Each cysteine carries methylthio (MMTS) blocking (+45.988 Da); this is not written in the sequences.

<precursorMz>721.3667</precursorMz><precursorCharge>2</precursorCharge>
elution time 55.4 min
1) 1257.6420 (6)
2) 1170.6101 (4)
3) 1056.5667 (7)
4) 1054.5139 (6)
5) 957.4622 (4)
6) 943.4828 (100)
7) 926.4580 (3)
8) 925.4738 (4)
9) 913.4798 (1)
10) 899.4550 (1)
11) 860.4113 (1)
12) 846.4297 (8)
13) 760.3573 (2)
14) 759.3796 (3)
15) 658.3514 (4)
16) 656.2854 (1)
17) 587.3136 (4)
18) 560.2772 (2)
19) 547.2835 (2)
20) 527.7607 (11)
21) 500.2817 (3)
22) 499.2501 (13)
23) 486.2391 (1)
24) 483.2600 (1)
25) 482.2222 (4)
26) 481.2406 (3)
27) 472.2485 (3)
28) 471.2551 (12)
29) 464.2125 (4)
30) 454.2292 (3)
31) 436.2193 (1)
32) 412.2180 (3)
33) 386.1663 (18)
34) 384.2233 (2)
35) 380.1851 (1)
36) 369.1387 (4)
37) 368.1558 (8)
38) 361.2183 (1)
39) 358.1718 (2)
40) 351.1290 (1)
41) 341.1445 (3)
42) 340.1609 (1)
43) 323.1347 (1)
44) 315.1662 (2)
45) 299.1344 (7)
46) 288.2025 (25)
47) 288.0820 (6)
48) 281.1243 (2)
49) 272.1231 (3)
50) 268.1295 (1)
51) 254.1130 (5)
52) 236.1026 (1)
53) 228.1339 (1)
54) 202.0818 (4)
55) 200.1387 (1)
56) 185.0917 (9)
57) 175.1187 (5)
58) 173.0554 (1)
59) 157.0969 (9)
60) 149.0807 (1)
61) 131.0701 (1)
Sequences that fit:
1. SPSNLPSTASPDLR	very strong, 99%
Formula: C60H100N18O23
Monoisotopic mass: 1440.7209 Da
Matched intensity: 81%
Bond coverage: 10 of 13
Neutral mass: 1440.719 Da
Stretches of unproven order: S1-P2, S7-T8, P11-D12
Ions assigned:
1) 1257.6420 (6) <y12>
2) 1170.6101 (4) <y11>
3) 1056.5667 (7) <y10>
4) 1054.5139 (6) <none>
5) 957.4622 (4) <none>
6) 943.4828 (100) <y9>
7) 926.4580 (3) <y9-NH3>
8) 925.4738 (4) <y9-H2O>
9) 913.4798 (1) <none>
10) 899.4550 (1) <none>
11) 860.4113 (1) <none>
12) 846.4297 (8) <y8>
13) 760.3573 (2) <none>
14) 759.3796 (3) <none>
15) 658.3514 (4) <y6>
16) 656.2854 (1) <none>
17) 587.3136 (4) <y5>
18) 560.2772 (2) <none>
19) 547.2835 (2) <none>
20) 527.7607 (11) <none>
21) 500.2817 (3) <y4>
22) 499.2501 (13) <b5>
23) 486.2391 (1) <none>
24) 483.2600 (1) <y4-NH3>
25) 482.2222 (4) <b5-NH3>
26) 481.2406 (3) <b5-H2O>
27) 472.2485 (3) <y9^2>
28) 471.2551 (12) <a5>
29) 464.2125 (4) <none>
30) 454.2292 (3) <none>
31) 436.2193 (1) <none>
32) 412.2180 (3) <PSNL internal>
33) 386.1663 (18) <b4>
34) 384.2233 (2) <none>
35) 380.1851 (1) <none>
36) 369.1387 (4) <b4-NH3>
37) 368.1558 (8) <b4-H2O>
38) 361.2183 (1) <none>
39) 358.1718 (2) <a4>
40) 351.1290 (1) <none>
41) 341.1445 (3) <none>
42) 340.1609 (1) <none>
43) 323.1347 (1) <none>
44) 315.1662 (2) <SNL internal>
45) 299.1344 (7) <PSN internal>
46) 288.2025 (25) <y2>
47) 288.0820 (6) <none>
48) 281.1243 (2) <PSN-H2O internal>
49) 272.1231 (3) <b3>
50) 268.1295 (1) <none>
51) 254.1130 (5) <b3-H2O>
52) 236.1026 (1) <none>
53) 228.1339 (1) <NL internal>
54) 202.0818 (4) <SN internal>
55) 200.1387 (1) <NL-CO internal>
56) 185.0917 (9) <b2>
57) 175.1187 (5) <y1>
58) 173.0554 (1) <none>
59) 157.0969 (9) <a2>
60) 149.0807 (1) <none>
61) 131.0701 (1) <none>

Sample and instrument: The sample under study is from Marchantia polymorpha. Peptides were generated by digestion with trypsin. The instrument in this experiment was Orbitrap Exploris 480; ions were fragmented by HCD.